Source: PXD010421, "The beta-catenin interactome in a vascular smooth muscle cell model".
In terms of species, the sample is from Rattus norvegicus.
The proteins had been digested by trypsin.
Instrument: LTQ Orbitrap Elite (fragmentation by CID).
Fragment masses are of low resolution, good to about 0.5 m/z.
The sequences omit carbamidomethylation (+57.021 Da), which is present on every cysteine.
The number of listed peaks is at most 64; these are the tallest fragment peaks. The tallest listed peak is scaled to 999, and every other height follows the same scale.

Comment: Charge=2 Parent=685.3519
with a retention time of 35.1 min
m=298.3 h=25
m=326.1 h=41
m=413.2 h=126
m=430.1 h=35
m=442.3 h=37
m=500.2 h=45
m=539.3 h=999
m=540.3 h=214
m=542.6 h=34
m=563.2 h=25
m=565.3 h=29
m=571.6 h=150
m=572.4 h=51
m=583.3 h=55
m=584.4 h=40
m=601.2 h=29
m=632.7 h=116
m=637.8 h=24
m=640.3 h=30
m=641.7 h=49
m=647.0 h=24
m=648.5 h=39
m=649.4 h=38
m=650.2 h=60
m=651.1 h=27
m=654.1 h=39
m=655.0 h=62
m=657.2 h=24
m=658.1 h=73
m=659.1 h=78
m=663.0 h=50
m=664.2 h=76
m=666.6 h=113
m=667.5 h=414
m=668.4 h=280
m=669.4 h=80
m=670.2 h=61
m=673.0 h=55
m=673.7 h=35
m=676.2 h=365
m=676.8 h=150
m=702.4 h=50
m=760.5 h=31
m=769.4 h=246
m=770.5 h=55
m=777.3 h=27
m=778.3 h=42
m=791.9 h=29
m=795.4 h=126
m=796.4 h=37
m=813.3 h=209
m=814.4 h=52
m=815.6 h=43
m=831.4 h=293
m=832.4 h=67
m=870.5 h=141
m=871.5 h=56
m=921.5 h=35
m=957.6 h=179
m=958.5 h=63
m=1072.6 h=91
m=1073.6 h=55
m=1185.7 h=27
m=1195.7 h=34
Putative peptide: SPLDSTTEPPAVR - high, 99%
Modified residues: none
Theoretical neutral mass: 1368.6885 Da
Error: +0.5 ppm
Explained intensity: 62%
Bond coverage: 9 of 12
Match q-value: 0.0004
Species: Rattus norvegicus
Ion assignments: 298.3: b3, 413.2: b4, 442.3: y4, 500.2: b5, 539.3: y5, 540.3: y5 isotope, 583.3: b6-H2O, 601.2: b6, 668.4: y6, 669.4: y6 isotope, 676.2: precursor-H2O++, 702.4: b7, 769.4: y7, 770.5: y7 isotope, 813.3: b8-H2O, 814.4: b8-H2O isotope, 831.4: b8, 832.4: b8 isotope, 870.5: y8, 871.5: y8 isotope, 957.6: y9, 958.5: y9 isotope, 1072.6: y10, 1073.6: y10 isotope, 1185.7: y11, 1195.7: b12